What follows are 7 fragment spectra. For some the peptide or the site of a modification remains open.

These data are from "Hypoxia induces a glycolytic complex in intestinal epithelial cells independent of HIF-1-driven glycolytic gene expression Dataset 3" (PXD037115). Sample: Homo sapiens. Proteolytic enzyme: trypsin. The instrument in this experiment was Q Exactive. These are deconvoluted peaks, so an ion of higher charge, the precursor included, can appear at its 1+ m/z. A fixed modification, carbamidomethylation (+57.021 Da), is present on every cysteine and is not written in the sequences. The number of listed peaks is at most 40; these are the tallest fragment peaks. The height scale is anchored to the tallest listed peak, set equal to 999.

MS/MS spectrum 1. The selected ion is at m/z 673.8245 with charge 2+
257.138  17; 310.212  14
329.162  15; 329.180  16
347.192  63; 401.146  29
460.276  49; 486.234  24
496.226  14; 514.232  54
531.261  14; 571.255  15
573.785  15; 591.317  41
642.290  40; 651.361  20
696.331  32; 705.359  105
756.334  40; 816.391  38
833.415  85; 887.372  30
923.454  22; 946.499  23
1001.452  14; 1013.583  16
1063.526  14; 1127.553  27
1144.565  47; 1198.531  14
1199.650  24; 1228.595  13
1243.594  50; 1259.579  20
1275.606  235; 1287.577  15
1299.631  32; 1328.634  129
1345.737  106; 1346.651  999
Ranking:
1. AMT[Dehydrated]DLQNMLEAK (0.70)
2. AMTD[Dehydrated]LQNMLEAK (0.20)
Peak annotations (best match):
347.192	y3
460.276	y4
591.317	y5
705.359	y6
833.415	y7
946.499	y8
1144.565	y10
1275.606	y11
401.146	b4
514.232	b5
642.290	b6
756.334	b7
887.372	b8
329.180	y3-H2O
816.391	y7-NH3
496.226	b5-H2O
486.234	a5

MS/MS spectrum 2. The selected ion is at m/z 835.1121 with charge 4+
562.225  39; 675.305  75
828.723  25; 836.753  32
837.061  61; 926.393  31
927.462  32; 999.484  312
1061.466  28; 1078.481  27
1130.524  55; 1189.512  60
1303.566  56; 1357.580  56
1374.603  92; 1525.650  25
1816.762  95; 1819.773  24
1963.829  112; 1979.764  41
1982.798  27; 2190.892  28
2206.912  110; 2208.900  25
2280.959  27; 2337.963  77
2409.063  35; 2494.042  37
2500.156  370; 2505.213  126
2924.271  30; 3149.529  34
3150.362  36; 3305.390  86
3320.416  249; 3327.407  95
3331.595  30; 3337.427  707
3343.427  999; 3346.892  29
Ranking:
1. ADNNFNKEQQNAFYEILNM[Oxidation]PNLNEEQR, carrying a calcium ion in place of two protons (+37.947 Da) at an undetermined site (0.40)
Peak annotations:
675.305	y5
999.484	y8
1816.762	y14
1963.829	y15
562.225	b5
1061.466	b9
1189.512	b10
1303.566	b11
1374.603	b12
1357.580	b12-NH3
3337.427	precursor

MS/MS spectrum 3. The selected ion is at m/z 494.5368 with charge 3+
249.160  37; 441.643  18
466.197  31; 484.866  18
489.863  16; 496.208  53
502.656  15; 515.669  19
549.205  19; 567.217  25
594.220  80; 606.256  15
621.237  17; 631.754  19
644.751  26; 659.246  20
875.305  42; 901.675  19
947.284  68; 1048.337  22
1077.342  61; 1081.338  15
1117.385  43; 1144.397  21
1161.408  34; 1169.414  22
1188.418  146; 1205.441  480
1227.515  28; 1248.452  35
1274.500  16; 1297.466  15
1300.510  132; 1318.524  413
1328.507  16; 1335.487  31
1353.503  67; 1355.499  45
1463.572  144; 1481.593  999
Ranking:
1. YICDNQDTISSK, carrying a potassium ion in place of a proton (+37.956 Da) at an undetermined site (0.90)
Peak annotations:
1205.441	y10
1318.524	y11
947.284	b7
1048.337	b8
1248.452	b10
1335.487	b11
1188.418	y10-NH3
594.220	y10-H2O(2+)
1300.510	y11-H2O
1144.397	b9-NH3
249.160	a2
1481.593	precursor

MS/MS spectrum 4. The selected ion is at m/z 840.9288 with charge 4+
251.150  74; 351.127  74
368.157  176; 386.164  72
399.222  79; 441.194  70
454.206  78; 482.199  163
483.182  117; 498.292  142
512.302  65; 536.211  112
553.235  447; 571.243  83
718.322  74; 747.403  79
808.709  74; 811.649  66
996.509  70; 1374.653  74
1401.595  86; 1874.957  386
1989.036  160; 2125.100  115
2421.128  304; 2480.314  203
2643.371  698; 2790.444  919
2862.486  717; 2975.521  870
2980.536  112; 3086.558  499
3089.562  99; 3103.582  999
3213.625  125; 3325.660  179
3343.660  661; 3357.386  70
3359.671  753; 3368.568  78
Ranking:
1. EQQNAFYEILHLPNLTEEQRN[Deamidated]GFIQSLK (0.55)
2. EQQNAFYEILHLPN[Deamidated]LTEEQRNGFIQSLK (0.10)
3. EQQNAFYEILHLPNLTEEQRNGFIQ[Deamidated]SLK (0.10)
4. EQQNAFYEILHLPNLTEEQ[Deamidated]RNGFIQSLK (0.10)
Peak annotations (best match):
1874.957	y16
2125.100	y18
2480.314	y21
2643.371	y22
2790.444	y23
2975.521	y25
3103.582	y26
386.164	b3
571.243	b5
3086.558	y26-NH3
3213.625	y27-H2O
368.157	b3-H2O
482.199	b4-H2O
483.182	b4-NH3
553.235	b5-H2O
251.150	int. LH

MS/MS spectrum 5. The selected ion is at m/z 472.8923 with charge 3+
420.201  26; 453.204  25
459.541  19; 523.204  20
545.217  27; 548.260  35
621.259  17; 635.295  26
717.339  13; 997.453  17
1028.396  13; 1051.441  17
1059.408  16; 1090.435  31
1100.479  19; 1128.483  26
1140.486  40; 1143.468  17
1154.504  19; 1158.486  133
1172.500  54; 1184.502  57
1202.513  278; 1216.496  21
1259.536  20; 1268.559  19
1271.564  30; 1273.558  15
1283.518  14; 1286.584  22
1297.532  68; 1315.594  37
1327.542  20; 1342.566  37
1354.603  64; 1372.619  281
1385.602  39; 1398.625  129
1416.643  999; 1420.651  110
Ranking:
1. TIISLDTSQMNR plus a potassium ion in place of a proton (+37.956 Da), site not determined (0.90)
Peak annotations:
420.201	y3
548.260	y4
635.295	y5
545.217	y9(2+)
1202.513	y10
1315.594	y11
997.453	b9
1128.483	b10
1184.502	y10-H2O
1416.643	precursor

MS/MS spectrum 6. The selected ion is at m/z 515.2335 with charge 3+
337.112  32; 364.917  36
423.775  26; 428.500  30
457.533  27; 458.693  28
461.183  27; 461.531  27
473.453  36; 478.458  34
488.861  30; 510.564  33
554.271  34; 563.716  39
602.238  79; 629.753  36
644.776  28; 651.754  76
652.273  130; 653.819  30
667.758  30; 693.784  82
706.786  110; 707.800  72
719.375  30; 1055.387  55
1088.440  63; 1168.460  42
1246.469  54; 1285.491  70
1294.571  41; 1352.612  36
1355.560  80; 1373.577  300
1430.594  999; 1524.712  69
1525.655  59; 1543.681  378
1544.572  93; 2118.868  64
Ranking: none found

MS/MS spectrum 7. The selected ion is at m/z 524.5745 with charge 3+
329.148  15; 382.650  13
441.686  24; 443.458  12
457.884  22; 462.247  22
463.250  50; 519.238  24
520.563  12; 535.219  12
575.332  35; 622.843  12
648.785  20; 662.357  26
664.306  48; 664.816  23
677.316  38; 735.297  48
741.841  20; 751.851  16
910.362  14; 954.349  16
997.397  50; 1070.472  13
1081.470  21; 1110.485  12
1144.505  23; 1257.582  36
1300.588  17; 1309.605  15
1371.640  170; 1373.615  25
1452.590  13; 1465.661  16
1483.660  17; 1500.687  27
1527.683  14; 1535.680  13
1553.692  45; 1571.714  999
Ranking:
1. AEAGVPAEFSIWTR and a calcium ion in place of two protons (+37.947 Da), position not fixed by the fragments (0.90)
Peak annotations:
462.247	y3
575.332	y4
662.357	y5
1144.505	y9
1300.588	y11
1371.640	y12
457.884	y12(3+)
1500.687	y13
329.148	b4
910.362	b9
997.397	b10
1110.485	b11
677.316	y12-H2O(2+)
1483.660	y13-NH3
741.841	y13-H2O(2+)
1571.714	precursor